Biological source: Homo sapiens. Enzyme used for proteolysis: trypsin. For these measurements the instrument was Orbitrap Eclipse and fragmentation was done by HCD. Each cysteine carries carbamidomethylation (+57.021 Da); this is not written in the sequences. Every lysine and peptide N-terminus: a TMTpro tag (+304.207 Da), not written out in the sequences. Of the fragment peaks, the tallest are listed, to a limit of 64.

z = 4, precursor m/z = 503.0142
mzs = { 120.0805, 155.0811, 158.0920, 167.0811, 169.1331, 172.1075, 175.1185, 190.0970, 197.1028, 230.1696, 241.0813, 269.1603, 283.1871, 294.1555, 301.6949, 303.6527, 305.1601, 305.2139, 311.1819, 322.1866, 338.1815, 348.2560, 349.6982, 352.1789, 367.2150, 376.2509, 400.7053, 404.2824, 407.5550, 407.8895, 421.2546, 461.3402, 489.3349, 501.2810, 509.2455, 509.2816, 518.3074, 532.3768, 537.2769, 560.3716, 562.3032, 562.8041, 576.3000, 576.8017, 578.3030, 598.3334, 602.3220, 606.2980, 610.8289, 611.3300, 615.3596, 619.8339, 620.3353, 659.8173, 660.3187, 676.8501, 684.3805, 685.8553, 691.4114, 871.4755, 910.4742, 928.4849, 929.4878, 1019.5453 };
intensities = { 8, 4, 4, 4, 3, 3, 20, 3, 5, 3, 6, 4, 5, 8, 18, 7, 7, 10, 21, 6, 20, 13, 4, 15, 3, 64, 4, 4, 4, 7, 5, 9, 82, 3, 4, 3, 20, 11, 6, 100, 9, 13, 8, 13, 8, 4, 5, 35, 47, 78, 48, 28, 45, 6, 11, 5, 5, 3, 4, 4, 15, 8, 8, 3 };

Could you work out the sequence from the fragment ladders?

The precursor at m/z 503.0142, charge 4+, has a neutral mass of 2008.028 Da.

Stepping through the y ions from the C-terminus, beginning from water plus a proton (19.018):
y1 175.1185: +156.1007 = R
y2 322.1866: +147.0681 = F
y3 421.2546: +99.0680 = V
y4 518.3074: +97.0528 = P
y5 615.3596: +97.0522 = P
Step from the final y ion to the whole peptide (MH+): 1393.68 = an unread stretch

From the N-terminus, the b series, with one proton (1.007) as its origin:
b1 376.2509: +375.2436 = A with the terminal +304.21
b2 489.3349: +113.0840 = L/I
b3 560.3716: +71.0367 = A
b4 691.4114: +131.0398 = M

Joining the ladders at b 691.4114 and y 615.3596: 703.27 = an unread stretch

Result: ALAM(703.27 Da)PPVFR, incomplete where a mass is shown. Each L may be isoleucine.

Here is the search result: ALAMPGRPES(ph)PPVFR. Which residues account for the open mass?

PGRPES(ph) weighs 703.269, for the gap of 703.27.
Peptide mass: 2008.029 Da (calculated).

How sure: confident
Matched peaks: 120.0805 Imm-F; 155.0811 internal PG; 158.0920 y(1)-NH3; 175.1185 y(1); 305.1601 y(2)-NH3; 305.2139 cleaved tag; 311.1819 internal PGR; 322.1866 y(2); 348.2560 a(1); 376.2509 b(1); 421.2546 y(3); 461.3402 a(2); 489.3349 b(2); 501.2810 y(4)-NH3; 518.3074 y(4); 532.3768 a(3); 537.2769 internal PGRPE; 560.3716 b(3); 562.3032 y(10)-H3PO4++; 598.3334 y(5)-NH3; 610.8289 y(11)-H3PO4++; 615.3596 y(5); 659.8173 y(11)++; 684.3805 y(6)-H3PO4; 691.4114 b(4); 910.4742 y(8)-H3PO4